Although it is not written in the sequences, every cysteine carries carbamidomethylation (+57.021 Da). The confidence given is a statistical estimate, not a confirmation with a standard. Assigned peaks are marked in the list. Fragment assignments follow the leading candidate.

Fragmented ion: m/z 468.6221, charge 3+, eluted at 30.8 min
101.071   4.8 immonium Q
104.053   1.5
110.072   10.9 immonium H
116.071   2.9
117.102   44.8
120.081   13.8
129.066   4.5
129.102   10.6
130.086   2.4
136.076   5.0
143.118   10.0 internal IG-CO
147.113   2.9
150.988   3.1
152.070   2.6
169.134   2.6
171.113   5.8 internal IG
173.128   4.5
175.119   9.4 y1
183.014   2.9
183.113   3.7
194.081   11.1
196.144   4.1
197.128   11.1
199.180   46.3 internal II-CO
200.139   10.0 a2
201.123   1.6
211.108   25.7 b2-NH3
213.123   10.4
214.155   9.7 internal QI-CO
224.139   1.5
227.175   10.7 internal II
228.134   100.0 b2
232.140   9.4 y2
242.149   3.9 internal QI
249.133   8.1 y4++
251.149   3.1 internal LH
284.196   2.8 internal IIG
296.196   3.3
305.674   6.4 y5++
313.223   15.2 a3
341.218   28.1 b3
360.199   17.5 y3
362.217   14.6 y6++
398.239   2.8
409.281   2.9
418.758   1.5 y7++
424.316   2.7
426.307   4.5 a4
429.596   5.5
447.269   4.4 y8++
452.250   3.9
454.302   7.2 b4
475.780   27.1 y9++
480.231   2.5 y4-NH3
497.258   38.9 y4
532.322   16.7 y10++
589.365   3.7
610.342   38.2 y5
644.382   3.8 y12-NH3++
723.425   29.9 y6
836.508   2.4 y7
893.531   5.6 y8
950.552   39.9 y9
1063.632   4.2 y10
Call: VQIIGGIILHQGR
Probability: 99%
PTMs: none | Calculated mass: 1402.8409 Da | Intensity explained: 77% | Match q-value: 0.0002 | Protein match: Protein translocase subunit SecA (secA, C7G9M9) | Location: 84-96 | Protein's organism: Roseburia intestinalis | Residues whose order the peaks leave open: V1-Q2

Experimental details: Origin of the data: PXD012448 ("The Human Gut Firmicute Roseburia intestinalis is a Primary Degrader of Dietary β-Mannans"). Species of origin: Roseburia intestinalis L1-82. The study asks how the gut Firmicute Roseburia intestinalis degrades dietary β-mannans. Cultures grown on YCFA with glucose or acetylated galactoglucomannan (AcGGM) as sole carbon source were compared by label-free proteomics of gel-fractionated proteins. The sample: strain: L1-82; genome: PRJNA30005; medium: YCFA with 0.5% acetylated galactoglucomannan; time: mid-exponential phase. The protein sample was treated with trypsin for digestion. The peptide ions were fragmented by HCD; the mass spectrometer was Q Exactive.